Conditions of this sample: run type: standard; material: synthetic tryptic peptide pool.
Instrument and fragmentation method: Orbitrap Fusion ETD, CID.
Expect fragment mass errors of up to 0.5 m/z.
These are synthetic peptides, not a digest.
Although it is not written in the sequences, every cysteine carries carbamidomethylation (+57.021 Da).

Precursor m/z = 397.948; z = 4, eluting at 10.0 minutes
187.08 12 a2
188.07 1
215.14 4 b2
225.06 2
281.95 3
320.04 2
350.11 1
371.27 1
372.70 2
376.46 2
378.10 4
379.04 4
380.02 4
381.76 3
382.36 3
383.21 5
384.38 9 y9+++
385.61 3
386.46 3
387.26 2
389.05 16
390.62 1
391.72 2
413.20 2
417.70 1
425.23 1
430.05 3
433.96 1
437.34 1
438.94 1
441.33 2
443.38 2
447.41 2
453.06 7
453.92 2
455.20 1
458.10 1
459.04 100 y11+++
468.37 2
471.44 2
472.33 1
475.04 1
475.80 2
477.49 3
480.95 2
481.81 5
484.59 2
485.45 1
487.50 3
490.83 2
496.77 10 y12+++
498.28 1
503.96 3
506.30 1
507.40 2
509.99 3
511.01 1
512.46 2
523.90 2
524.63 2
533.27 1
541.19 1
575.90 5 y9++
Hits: {"TLSHHEETLQHEK": "99%"}
Formula: C67H105N21O24
Explained intensity: 51%
Bonds covered: 3 of 12
Neutral mass: 1587.763 Da
Cleavage: one end was not made by the enzyme